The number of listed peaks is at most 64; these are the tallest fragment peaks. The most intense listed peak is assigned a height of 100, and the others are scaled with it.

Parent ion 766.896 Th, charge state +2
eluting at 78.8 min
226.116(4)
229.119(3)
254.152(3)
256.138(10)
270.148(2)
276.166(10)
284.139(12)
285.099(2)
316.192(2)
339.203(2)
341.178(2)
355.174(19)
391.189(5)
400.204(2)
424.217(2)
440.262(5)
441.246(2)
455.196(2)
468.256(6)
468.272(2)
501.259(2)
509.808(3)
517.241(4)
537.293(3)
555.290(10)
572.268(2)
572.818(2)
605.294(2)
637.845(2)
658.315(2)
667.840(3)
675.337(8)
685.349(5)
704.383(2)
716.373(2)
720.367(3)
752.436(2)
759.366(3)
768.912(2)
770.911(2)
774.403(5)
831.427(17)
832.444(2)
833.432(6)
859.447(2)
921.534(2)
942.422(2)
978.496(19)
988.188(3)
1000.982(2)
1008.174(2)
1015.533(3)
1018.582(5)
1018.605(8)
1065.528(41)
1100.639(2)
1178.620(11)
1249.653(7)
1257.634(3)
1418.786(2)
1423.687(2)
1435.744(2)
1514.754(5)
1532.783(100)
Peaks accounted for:
276.166: y2
391.189: y3
675.337: y6
774.403: y7
831.427: y8
978.496: y9
1065.528: y10
1178.620: y11
1249.653: y12
1435.744: y13
284.139: b2
355.174: b3
468.256: b4
555.290: b5
1257.634: b12
658.315: y6-17
440.262: a4
1532.783: p
ID: PWAISFGVNAVDTR
Conf.: confident, 99%
Modified residues: none
Explained intensity: 68%
Bond coverage: 10 of 13
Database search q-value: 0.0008
Neutral mass: 1531.777 Da
Peptide ends: one end was not made by the enzyme

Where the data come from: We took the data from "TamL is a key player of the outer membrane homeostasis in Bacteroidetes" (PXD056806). Sample: Flavobacterium johnsoniae. Recorded for this sample: medium: CYE medium. The protein sample was treated with trypsin for digestion. For these measurements the instrument was timsTOF Pro.